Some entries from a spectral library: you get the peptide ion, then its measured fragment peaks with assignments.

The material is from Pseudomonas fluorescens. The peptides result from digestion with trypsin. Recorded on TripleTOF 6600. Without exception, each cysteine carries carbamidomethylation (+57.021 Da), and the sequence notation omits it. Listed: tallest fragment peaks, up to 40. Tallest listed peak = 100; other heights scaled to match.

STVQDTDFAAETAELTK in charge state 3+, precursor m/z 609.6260
86.097 14 Imm-L/I
120.081 11 Imm-F
144.049 4
201.105 3
361.241 3 y3
447.255 10
483.211 4
490.288 4 y4
561.321 18 y5
647.317 9
656.379 12
662.373 37 y6
663.264 4
665.320 4
703.380 4
722.343 24
747.315 17 b7
773.398 6 y7-H2O
791.412 56 y7
792.260 6
809.380 58
844.438 5 y8-H2O
862.453 41 y8
887.338 6
894.381 15 b8
905.349 21
915.476 3 y9-H2O
933.483 11 y9
947.413 5 b9-H2O
957.539 6
965.420 13 b9
1000.431 4
1018.435 15 b10-H2O
1032.549 4
1036.455 3 b10
1036.463 5
1217.621 54
1808.851 18
1826.855 100 prec
1830.899 29
Match confidence: confident, 99%